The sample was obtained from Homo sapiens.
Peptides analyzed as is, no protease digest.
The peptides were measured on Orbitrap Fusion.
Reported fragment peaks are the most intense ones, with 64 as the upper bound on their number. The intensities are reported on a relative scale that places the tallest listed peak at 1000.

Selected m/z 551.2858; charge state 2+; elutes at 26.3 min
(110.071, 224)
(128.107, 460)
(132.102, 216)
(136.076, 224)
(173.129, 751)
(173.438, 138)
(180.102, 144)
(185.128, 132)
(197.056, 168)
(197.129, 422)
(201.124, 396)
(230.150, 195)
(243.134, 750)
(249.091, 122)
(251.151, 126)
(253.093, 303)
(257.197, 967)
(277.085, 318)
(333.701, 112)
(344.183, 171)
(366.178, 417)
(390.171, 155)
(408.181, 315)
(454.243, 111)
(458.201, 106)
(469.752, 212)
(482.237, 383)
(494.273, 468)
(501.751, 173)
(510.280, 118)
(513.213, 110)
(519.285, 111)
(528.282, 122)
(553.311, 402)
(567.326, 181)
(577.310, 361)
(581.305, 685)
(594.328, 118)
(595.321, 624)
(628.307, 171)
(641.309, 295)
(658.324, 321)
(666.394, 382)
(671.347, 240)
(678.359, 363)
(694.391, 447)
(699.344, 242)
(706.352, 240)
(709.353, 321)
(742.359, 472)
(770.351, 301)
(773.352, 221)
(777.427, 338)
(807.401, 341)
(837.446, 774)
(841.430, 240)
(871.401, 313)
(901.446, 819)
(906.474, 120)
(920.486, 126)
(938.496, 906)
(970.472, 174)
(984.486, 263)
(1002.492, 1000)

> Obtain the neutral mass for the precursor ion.
Neutral mass = 2 × (m/z − 1.00728) = 1100.557 Da.

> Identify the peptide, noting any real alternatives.
1) VTKDHIM[Oxidation]EI (confidence 99%)

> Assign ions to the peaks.
immonium H: 110.071
y1: 132.102
a2: 173.129
b2: 201.124
y2-H2O: 243.134
y3-CH4SO: 344.183
internal DHI: 366.178
y3-H2O: 390.171
y3: 408.181
y8-CH4SO²⁺: 469.752
internal TKDH: 482.237
internal KDHI: 494.273
y8²⁺: 501.751
internal DHIM[Oxidation]: 513.213
p-CH4SO²⁺: 519.285
a5: 553.311
b5: 581.305
y5-CH4SO: 594.328
y5: 658.324
a6: 666.394
b6: 694.391
y6-CH4SO: 709.353
y6: 773.352
b7-CH4SO: 777.427
y7-CH4SO: 837.446
b7: 841.430
y7: 901.446
b8-CH4SO: 906.474
y8-CH4SO: 938.496
b8: 970.472
y8-H2O: 984.486
y8: 1002.492

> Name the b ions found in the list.
b2, b5, b6, b7 and b8.

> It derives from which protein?
RNA-binding protein with serine-rich domain 1 (RNPS1, Q15287), residues 172 to 180.